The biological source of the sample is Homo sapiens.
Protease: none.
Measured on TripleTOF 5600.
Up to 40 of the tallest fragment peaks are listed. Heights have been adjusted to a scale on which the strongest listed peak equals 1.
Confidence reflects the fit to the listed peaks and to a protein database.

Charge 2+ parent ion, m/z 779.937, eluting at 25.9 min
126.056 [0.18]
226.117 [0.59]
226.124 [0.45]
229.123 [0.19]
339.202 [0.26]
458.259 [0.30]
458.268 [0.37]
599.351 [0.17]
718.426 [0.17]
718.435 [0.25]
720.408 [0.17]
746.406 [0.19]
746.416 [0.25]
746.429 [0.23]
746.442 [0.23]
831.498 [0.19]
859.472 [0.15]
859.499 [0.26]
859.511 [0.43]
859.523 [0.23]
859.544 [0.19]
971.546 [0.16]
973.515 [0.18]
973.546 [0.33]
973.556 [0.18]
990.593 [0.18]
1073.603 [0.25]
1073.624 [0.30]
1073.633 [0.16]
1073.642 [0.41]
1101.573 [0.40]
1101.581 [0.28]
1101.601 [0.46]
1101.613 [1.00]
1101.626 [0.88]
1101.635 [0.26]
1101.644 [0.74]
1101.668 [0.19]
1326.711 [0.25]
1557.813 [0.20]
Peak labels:
* 458.259 = y4
* 1073.603 = y9
* 599.351 = b5
* 746.416 = b6
* 859.499 = b7
* 973.546 = b8
* 1101.601 = b9
* 1326.711 = b11
* 720.408 = b12²⁺
* 718.426 = a6
* 831.498 = a7
* 339.202 = internal PQL
Interpretation: EVRTIFINQPQLT
How sure: secure
Elemental formula: C70H115N19O21; Calculated monoisotopic mass: 1557.8515 Da; Matched intensity: 25%; Bond coverage: 8 of 12; Species: Homo sapiens